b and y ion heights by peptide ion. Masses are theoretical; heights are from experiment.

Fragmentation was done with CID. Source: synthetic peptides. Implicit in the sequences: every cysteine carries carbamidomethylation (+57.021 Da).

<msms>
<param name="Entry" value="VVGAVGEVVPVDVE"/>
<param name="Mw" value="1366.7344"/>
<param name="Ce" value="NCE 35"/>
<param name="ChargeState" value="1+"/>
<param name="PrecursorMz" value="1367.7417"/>
<peak_mz>426.271 483.293 558.277 612.335 657.345 711.404 756.414 810.472 907.525 942.478 1006.593 1041.546 1112.583 1121.620 1169.605 1220.688</peak_mz>
<abundance>30 10 230 200 140 590 40 1000 70 80 170 40 20 240 150 460</abundance>
<ann>"b5" "b6" "y5" "b7" "y6" "b8" "y7" "b9" "b10" "y9" "b11" "y10" "y11" "b12" "y12" "b13"</ann>
</msms>

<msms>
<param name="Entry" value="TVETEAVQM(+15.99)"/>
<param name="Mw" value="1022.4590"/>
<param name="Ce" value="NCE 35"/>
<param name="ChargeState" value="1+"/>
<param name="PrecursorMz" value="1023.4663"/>
<peak_mz>294.112 330.166 393.180 431.214 464.217 560.256 593.260 631.293 694.308 730.362 823.350 858.420</peak_mz>
<abundance>80 40 200 60 180 60 80 320 820 1000 280 520</abundance>
<ann>"y2" "b3" "y3" "b4" "y4" "b5" "y5" "b6" "y6" "b7" "y7" "b8"</ann>
</msms>

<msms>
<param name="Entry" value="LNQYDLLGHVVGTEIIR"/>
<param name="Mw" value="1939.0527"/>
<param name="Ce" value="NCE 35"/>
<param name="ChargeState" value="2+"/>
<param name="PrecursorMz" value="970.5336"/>
<peak_mz>356.193 401.287 512.301 519.256 530.330 631.377 634.283 653.896 688.399 711.409 747.367 770.394 787.467 792.941 826.936 856.970 860.451 883.478 886.536 913.992 917.473 1023.595 1054.532 1080.616 1153.600 1193.700 1252.668 1306.784 1309.690 1410.738 1421.811 1539.780 1584.874 1652.864 1765.948</peak_mz>
<abundance>30 60 10 20 50 40 60 30 510 40 90 20 490 110 40 110 90 10 350 80 40 330 210 1000 270 360 310 210 40 20 130 40 40 20 60</abundance>
<ann>"b3" "y3" "y9^2+" "b4" "y4" "y5" "b5" "y12^2+" "y6" "y13^2+" "b6" "b14^2+" "y7" "y14^2+" "b15^2+" "y15^2+" "b7" "b16^2+" "y8" "y16^2+" "b8" "y9" "b9" "y10" "b10" "y11" "b11" "y12" "b12" "b13" "y13" "b14" "y14" "b15" "b16"</ann>
</msms>

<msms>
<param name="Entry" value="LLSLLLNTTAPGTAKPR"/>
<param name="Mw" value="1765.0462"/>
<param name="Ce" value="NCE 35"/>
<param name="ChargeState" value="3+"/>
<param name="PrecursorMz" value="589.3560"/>
<peak_mz>227.175 314.207 363.716 399.235 427.292 449.759 500.283 540.376 557.304 613.846 653.460 670.388 726.426 770.446 826.988</peak_mz>
<abundance>70 30 50 40 30 40 30 70 250 250 40 140 60 1000 30</abundance>
<ann>"b2" "b3" "y7^2+" "y8^2+" "b4" "y9^2+" "y10^2+" "b5" "y11^2+" "y12^2+" "b6" "y13^2+" "y7" "y15^2+" "y16^2+"</ann>
</msms>

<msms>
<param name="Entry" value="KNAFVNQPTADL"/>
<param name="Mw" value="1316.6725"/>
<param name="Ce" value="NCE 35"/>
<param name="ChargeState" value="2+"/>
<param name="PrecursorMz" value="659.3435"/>
<peak_mz>243.145 247.129 314.182 318.166 401.714 419.214 461.251 500.764 516.266 536.283 560.319 593.796 644.325 674.362 758.368 802.421 857.436 899.473 1000.521 1004.505 1071.558 1075.542 1186.585</peak_mz>
<abundance>40 100 30 40 30 20 170 50 1000 150 550 940 220 150 380 940 210 40 150 60 280 40 40</abundance>
<ann>"b2" "y2" "b3" "y3" "b7^2+" "y4" "b4" "b9^2+" "y5" "b10^2+" "b5" "b11^2+" "y6" "b6" "y7" "b7" "y8" "b8" "b9" "y9" "b10" "y10" "b11"</ann>
</msms>

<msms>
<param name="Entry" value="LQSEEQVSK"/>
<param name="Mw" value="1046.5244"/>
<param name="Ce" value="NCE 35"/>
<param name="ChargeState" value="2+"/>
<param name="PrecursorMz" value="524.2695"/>
<peak_mz>234.145 242.150 329.182 333.213 458.225 461.272 467.727 590.314 719.357 806.389 814.394 901.426</peak_mz>
<abundance>50 270 30 20 50 30 70 40 70 1000 40 20</abundance>
<ann>"y2" "b2" "b3" "y3" "b4" "y4" "y8^2+" "y5" "y6" "y7" "b7" "b8"</ann>
</msms>

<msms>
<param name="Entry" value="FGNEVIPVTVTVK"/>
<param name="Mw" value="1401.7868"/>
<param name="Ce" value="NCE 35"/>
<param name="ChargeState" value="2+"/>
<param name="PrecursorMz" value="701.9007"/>
<peak_mz>319.140 347.229 446.297 448.183 547.251 599.856 646.413 660.335 743.466 856.550 955.619 957.504 1056.572 1084.661 1256.688</peak_mz>
<abundance>50 40 20 130 240 20 10 340 1000 710 290 30 30 40 20</abundance>
<ann>"b3" "y3" "y4" "b4" "b5" "y11^2+" "y6" "b6" "y7" "y8" "y9" "b9" "b10" "y10" "b12"</ann>
</msms>

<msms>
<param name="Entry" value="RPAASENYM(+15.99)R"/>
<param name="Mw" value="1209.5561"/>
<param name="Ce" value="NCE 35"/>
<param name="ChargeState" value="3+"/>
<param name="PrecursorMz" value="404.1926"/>
<peak_mz>175.119 198.621 242.137 243.112 254.161 300.134 306.659 322.154 325.198 363.680 364.655 396.235 445.212 479.208 483.267 485.218 518.729 599.261 612.310</peak_mz>
<abundance>118 118 118 118 177 529 1000 353 706 588 177 529 529 118 294 588 294 882 294</abundance>
<ann>"y1" "b4^2+" "b5^2+" "y3^2+" "b2" "y4^2+" "b6^2+" "y2" "b3" "b7^2+" "y5^2+" "b4" "b8^2+" "y8^2+" "b5" "y3" "b9^2+" "y4" "b6"</ann>
</msms>

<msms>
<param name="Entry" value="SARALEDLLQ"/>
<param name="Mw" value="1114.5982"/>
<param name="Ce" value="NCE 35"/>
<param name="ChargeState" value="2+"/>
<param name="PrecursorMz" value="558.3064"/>
<peak_mz>260.160 315.178 373.245 428.730 479.272 485.272 488.271 499.299 514.790 617.314 628.341 730.398 743.368 801.435 856.452 969.536</peak_mz>
<abundance>130 20 30 60 10 240 60 80 20 50 90 10 70 20 310 1000</abundance>
<ann>"y2" "b3" "y3" "b8^2+" "y8^2+" "b9^2+" "y4" "b5" "y9^2+" "y5" "b6" "y6" "b7" "y7" "b8" "b9"</ann>
</msms>